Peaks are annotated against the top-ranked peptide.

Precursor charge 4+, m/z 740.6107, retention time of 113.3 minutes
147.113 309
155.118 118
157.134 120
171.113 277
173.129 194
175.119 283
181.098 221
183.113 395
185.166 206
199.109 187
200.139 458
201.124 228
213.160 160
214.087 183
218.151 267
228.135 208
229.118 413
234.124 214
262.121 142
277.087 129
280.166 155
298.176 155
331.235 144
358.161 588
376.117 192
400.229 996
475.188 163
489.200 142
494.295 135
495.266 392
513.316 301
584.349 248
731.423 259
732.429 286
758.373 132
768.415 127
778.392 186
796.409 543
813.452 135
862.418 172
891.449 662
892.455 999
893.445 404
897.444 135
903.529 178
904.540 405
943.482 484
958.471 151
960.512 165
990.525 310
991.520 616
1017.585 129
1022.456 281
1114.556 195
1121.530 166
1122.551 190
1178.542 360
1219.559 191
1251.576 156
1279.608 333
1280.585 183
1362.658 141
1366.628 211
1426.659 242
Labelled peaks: 147.11 is y1, 218.15 is y2, 331.24 is y3, 494.30 is y4, 778.39 is y6, 1022.46 is y8, 1121.53 is y9, 1178.54 is y10, 1279.61 is y11, 1426.66 is y12, 862.42 is y15^2, 1366.63 is y23^2, 228.14 is b2, 813.45 is b7, 960.51 is b8, 891.45 is b15^2, 201.12 is y2-NH3, 1114.56 is y10-CH4SO, 495.27 is b4-NH3, 796.41 is b7-NH3, 943.48 is b8-NH3, 1219.56 is b10-NH3, 758.37 is b13-H2O^2, 1362.66 is b23-H2O^2, 200.14 is a2, 280.17 is int PTV-H2O, 298.18 is int PTV, 475.19 is int M[+15.9949]EPT
Best hit: QVQRPGFFM[+15.9949]EPTVFTGVEDHM[+15.9949]YLAK 99%
Mass error: +3.1 ppm
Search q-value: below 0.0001
From protein: 10-formyltetrahydrofolate dehydrogenase (Aldh1l2, A0A8I5ZRH3)
Position in protein: 799-823

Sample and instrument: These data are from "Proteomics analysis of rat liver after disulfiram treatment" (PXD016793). The specimen is from Rattus norvegicus. For digestion, trypsin was used. Run on Q Exactive, fragmented with HCD.